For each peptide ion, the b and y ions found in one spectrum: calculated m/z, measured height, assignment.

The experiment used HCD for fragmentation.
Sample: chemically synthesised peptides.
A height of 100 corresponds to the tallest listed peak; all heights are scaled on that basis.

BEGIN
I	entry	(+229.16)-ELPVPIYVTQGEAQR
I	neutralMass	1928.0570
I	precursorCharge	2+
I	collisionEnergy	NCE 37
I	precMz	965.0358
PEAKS
(175.119, 12.00) y1
(303.178, 2.00) y2
(359.213, 100.00) b1
(374.215, 20.00) y3
(472.297, 62.99) b2
(503.257, 1.00) y4
(560.279, 5.00) y5
(569.350, 25.00) b3
(631.330, 2.00) y11^2
(668.418, 36.01) b4
(688.337, 4.00) y6
(765.471, 1.00) b5
(789.385, 8.00) y7
(878.555, 8.00) b6
(888.453, 8.00) y8
(1041.618, 5.00) b7
(1051.517, 11.00) y9
(1140.687, 3.00) b8
(1164.601, 3.00) y10
(1241.734, 1.00) b9
(1261.654, 50.98) y11
(1360.722, 5.00) y12
(1457.775, 50.00) y13
(1570.859, 10.00) y14
END

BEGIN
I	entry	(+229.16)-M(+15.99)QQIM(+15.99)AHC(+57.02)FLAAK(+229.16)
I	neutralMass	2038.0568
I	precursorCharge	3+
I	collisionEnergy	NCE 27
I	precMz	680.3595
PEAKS
(376.276, 54.98) y1
(447.313, 48.00) y2
(518.350, 100.00) y3
(538.300, 34.01) y7^2
(551.273, 43.99) b7^2
(573.818, 12.00) y8^2
(631.288, 60.99) b8^2
(631.434, 62.99) y4
(647.336, 11.00) y9^2
(704.822, 47.00) b9^2
(746.407, 11.00) b4
(761.364, 54.98) b10^2
(778.502, 66.99) y5
(796.883, 23.00) b11^2
(938.533, 50.98) y6
(964.479, 14.00) b6
END

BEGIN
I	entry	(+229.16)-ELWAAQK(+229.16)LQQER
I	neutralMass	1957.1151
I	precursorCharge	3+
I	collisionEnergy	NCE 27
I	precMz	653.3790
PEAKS
(175.119, 100.00) y1
(304.162, 5.71) y2
(359.213, 39.99) b1
(432.220, 10.00) y3
(472.297, 22.85) b2
(515.814, 11.43) y6^2
(560.279, 7.14) y4
(579.843, 18.57) y7^2
(615.362, 17.14) y8^2
(643.387, 60.01) b7^2
(650.880, 17.14) y9^2
(673.363, 10.00) y5
(699.929, 47.14) b8^2
(729.413, 17.14) b4
(743.920, 32.86) y10^2
(763.958, 32.86) b9^2
(800.450, 37.13) b5
(827.988, 12.85) b10^2
(892.509, 68.55) b11^2
END

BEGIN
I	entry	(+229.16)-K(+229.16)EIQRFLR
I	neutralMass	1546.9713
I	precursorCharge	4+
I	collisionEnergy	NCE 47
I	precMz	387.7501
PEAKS
(175.119, 100.00) y1
(288.203, 18.01) y2
(294.218, 20.00) b1^2
(296.190, 2.00) y4^2
(358.739, 39.99) b2^2
(371.910, 2.00) b5^3
(415.281, 5.00) b3^2
(416.761, 4.00) y6^2
(435.271, 21.00) y3
(479.310, 4.00) b4^2
(481.283, 2.00) y7^2
END

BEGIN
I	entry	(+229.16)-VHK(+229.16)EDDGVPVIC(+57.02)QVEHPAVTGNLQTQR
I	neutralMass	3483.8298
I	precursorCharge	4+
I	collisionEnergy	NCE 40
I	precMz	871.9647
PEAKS
(175.119, 24.00) y1
(303.178, 5.00) y2
(329.239, 14.00) b1
(404.225, 4.00) y3
(412.281, 4.00) b3^2
(413.896, 3.00) b7^3
(446.919, 4.00) b8^3
(466.298, 5.00) b2
(476.803, 3.00) b4^2
(479.270, 1.00) b9^3
(532.284, 5.00) y4
(534.316, 22.00) b5^2
(591.830, 42.99) b6^2
(592.823, 4.00) y11^2
(620.340, 49.00) b7^2
(645.368, 4.00) y5
(669.875, 100.00) b8^2
(718.401, 25.00) b9^2
(759.411, 4.00) y6
(767.935, 52.00) b10^2
(816.432, 12.00) y7
(823.555, 2.00) b3
(824.477, 15.00) b11^2
(890.476, 2.00) b20^3
(904.492, 4.00) b12^2
(909.483, 1.00) b21^3
(917.480, 20.00) y8
(919.452, 3.00) y16^2
(968.522, 3.00) b13^2
(1016.548, 13.00) y9
(1025.529, 3.00) y18^2
(1067.625, 4.00) b5
(1087.585, 14.00) y10
(1182.652, 10.00) b6
(1184.638, 77.00) y11
(1239.673, 7.00) b7
(1321.697, 8.00) y12
(1338.742, 12.00) b8
(1450.740, 4.00) y13
END

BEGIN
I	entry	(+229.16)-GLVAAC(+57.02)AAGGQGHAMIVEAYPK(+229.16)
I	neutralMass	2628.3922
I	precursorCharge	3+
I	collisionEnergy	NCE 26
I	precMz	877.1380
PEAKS
(376.276, 30.00) y1
(400.276, 11.00) b2
(473.328, 100.00) y2
(499.344, 12.00) b3
(570.381, 9.00) b4
(636.392, 28.00) y3
(641.418, 9.00) b5
(690.356, 60.01) b13^2
(694.384, 10.00) y10^2
(707.429, 25.00) y4
(725.875, 77.00) b14^2
(791.395, 79.00) b15^2
(801.449, 10.00) b6
(836.472, 37.99) y5
(847.937, 83.98) b16^2
(872.486, 30.00) b7
(897.471, 45.00) b17^2
(935.540, 38.99) y6
(961.993, 37.01) b18^2
(997.511, 26.00) b19^2
(1030.516, 12.00) y18^2
(1048.624, 11.00) y7
(1079.043, 16.00) b20^2
(1179.665, 14.00) y8
(1250.702, 13.00) y9
END

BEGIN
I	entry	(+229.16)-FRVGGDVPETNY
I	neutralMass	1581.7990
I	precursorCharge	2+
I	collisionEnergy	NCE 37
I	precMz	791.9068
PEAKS
(182.081, 4.00) y1
(296.124, 4.00) y2
(377.239, 2.00) b1
(397.172, 3.00) y3
(431.243, 85.01) b6^2
(480.777, 8.00) b7^2
(529.303, 12.00) b8^2
(533.340, 4.00) b2
(593.825, 24.00) b9^2
(623.267, 4.00) y5
(644.348, 6.00) b10^2
(701.370, 6.00) b11^2
(722.336, 1.00) y6
(746.451, 2.00) b5
(861.478, 100.00) b6
(960.546, 13.00) b7
(1186.642, 9.00) b9
(1287.689, 1.00) b10
(1401.732, 1.00) b11
END

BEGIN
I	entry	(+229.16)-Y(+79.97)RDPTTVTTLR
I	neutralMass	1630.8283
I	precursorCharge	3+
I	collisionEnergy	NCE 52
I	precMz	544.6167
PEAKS
(175.119, 100.00) y1
(288.203, 13.00) y2
(315.154, 37.99) b2^2
(372.668, 43.99) b3^2
(389.251, 12.00) y3
(421.194, 2.00) b4^2
(471.718, 2.00) b5^2
(473.200, 30.00) b1
(490.298, 21.00) y4
(589.367, 13.00) y5
(629.301, 3.00) b2
(690.414, 9.00) y6
(744.328, 7.00) b3
(791.462, 6.00) y7
(888.515, 13.00) y8
END